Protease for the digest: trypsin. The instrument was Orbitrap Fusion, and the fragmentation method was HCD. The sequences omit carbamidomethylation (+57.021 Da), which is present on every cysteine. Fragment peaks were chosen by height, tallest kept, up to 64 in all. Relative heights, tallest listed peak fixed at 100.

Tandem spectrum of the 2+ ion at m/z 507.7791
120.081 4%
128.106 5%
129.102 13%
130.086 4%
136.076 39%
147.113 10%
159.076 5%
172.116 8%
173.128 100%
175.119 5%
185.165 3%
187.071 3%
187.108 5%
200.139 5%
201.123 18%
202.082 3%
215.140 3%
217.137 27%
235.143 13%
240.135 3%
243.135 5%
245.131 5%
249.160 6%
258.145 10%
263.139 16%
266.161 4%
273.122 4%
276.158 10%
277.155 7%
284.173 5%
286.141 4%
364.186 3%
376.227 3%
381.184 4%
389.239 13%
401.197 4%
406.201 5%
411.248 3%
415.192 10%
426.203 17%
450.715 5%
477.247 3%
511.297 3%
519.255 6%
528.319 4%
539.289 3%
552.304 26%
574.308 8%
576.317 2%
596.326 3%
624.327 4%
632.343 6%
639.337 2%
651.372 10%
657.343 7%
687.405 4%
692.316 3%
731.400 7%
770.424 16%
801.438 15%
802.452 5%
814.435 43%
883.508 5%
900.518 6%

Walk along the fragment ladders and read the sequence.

In neutral form, the 2+ precursor at m/z 507.7791 has a mass of 1013.544 Da.

Here is the y series, read from the C-terminus and starting from water plus a proton (19.018):
y1 147.113: +128.095 = K
y2 276.158: +129.045 = E
y3 389.239: +113.081 = L/I
y4 552.304: +163.065 = Y
y5 651.372: +99.068 = V
y6 814.435: +163.063 = Y
Going from the last y ion to the whole peptide (MH+): 200.12 = a mass that would fit L/I + S, or T + V

With a proton (1.007) as the starting point, the b ladder from the N-terminus reads:
b2 201.123: +200.116 = a mass that would fit L/I + S, or T + V
b3 364.186: +163.063 = Y

What the steps support is (200.116 Da)YVYLEK; they leave the rest open. L is written for L/I.

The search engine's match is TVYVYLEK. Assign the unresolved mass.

The gap of 200.116 is TV, calculated 200.116.
Calculated mass 1013.543 Da; observed 1013.544 Da.

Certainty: 99%
Annotation: 129.102 is y1-H2O, 130.086 is y1-NH3, 136.076 is immonium Y, 147.113 is y1, 173.128 is a2, 201.123 is b2, 215.140 is internal-LE-CO, 235.143 is internal-VY-CO, 243.135 is internal-LE, 249.160 is internal-YL-CO, 258.145 is y2-H2O, 263.139 is internal-VY, 276.158 is y2, 277.155 is internal-YL, 364.186 is b3, 376.227 is internal-VYL, 389.239 is y3, 426.203 is internal-YVY, 539.289 is internal-YVYL, 552.304 is y4, 651.372 is y5, 814.435 is y6